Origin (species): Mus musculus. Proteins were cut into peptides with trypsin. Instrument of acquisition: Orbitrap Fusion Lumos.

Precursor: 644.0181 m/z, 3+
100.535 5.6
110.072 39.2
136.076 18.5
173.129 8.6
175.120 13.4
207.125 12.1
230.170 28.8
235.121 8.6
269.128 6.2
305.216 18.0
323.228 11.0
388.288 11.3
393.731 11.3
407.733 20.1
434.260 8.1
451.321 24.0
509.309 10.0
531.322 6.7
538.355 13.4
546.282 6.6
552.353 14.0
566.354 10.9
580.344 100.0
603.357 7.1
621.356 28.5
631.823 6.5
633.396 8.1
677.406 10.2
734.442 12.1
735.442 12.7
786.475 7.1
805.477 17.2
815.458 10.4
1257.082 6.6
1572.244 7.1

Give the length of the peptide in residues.
Its length is 12 residues.

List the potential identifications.
(tmtpro)-FGAPHVSDNYSK(tmtpro) (confidence 99%)

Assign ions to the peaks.
110.072 (imm(H)); 136.076 (imm(Y)); 207.125 (int PH-CO); 235.121 (int PH); 305.216 (intact tag); 407.733 (b5²⁺); 451.321 (y1); 509.309 (b2); 538.355 (y2); 552.353 (a3); 580.344 (b3); 677.406 (b4); 815.458 (y4)

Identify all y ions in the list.
y1, y2 and y4.

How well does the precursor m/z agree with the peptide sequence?
m/z calculated: 644.0153. Resulting error: +4.3 ppm.

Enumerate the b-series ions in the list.
b2, b3, b4 and b5.

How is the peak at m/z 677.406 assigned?
The identity of the m/z 677.406 peak is b4: the first 4 residues (FGAP), charge 1+.